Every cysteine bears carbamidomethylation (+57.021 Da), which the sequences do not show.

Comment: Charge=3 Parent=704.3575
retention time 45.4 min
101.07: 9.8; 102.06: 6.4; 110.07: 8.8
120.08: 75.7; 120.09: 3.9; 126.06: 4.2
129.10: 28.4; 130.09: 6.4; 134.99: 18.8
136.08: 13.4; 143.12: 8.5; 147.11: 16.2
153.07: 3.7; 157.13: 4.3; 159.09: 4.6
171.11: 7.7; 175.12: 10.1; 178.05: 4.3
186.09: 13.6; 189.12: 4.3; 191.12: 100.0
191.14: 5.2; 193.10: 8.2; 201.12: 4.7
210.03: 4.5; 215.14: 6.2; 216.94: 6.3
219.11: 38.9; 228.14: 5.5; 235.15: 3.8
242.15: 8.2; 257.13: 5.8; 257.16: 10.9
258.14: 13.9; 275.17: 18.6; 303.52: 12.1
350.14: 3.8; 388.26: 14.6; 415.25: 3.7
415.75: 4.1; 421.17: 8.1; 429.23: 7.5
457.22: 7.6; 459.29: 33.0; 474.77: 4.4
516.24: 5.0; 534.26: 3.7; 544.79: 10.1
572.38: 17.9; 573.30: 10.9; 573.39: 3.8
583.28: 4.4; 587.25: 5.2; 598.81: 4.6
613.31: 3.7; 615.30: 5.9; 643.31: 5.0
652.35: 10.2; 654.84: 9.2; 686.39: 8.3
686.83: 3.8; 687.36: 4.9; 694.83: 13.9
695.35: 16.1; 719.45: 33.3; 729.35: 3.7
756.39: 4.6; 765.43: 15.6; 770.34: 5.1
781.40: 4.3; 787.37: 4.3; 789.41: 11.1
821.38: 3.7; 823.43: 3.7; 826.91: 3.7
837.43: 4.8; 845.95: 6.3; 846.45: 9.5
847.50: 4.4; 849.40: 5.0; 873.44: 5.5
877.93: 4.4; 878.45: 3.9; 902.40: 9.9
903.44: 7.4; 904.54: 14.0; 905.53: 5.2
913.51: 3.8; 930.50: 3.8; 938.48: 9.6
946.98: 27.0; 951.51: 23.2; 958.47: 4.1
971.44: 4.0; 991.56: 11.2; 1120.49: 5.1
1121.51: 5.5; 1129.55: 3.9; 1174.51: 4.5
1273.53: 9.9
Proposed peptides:
- AFSDIKDNNDSGQFIAIQK - 0.99
Modifications: none; Monoisotopic mass: 2110.0331 Da; Precursor mass error: +8.3 ppm; Matched intensity: 55%; Cleavages seen: 12 of 18; Precursor neutral mass: 2110.051 Da; Stretches of unproven order: A1-F2, S3-D4, K6-D10
Labelled peaks: a2+ at 191.12, imm. F at 120.08, b2+ at 219.11, y6+ at 719.45, y4+ at 459.29, y1-H2O+ at 129.10, y17++ at 946.98, y2+ at 275.17, y5+ at 572.38, y1+ at 147.11, y3+ at 388.26, y8+ at 904.54, y2-NH3+ at 258.14, internal GQ at 186.09, y9+ at 991.56, y14++ at 789.41, y2-H2O+ at 257.16, y10-H2O++ at 544.79, imm. Q at 101.07, y15++ M+1 at 846.45, internal IQ at 242.15, b4+ at 421.17, y1-NH3+ at 130.09, y15++ at 845.95, b10+ at 1120.49, b14++ at 770.34, b5-H2O+ at 516.24, y15-NH3++ at 837.43, y7+ at 847.50, internal FSD at 350.14, b5+ at 534.26

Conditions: Sample origin: Cohnella sp. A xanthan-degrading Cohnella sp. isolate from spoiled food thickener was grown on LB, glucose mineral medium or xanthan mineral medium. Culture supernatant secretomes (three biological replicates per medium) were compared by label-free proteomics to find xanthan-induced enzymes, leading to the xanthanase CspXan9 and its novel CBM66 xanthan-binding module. Conditions of this sample: strain: 56 VKM B-36720; genome: JAZDQE000000000; material: culture supernatant (secretome); extract: in-gel tryptic digest. The proteins underwent trypsin digestion. The fragmentation method was HCD, and the measurements were made on Q Exactive HF.